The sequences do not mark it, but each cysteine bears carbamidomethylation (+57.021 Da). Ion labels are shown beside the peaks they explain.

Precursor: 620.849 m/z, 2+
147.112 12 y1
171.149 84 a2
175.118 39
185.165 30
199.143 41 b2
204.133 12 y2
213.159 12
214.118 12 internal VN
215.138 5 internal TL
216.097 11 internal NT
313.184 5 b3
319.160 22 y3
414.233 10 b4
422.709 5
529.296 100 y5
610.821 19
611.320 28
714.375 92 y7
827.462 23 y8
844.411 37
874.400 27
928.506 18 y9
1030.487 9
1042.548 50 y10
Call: VVNTLGQPIDGK (prob. 99%)
Mods: none; Calculated monoisotopic mass: 1239.6823 Da; Cleavages seen: 8 of 11; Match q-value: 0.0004; Residues the ladder does not order: G6-Q7, P8-I9

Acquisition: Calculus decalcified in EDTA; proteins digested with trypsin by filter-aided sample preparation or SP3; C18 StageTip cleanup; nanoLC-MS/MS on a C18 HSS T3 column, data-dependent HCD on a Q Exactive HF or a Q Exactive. The sample: organism: Homo sapiens; material: dental calculus (ancient). Enzyme: trypsin. Mass spectrometer used: Q Exactive HF.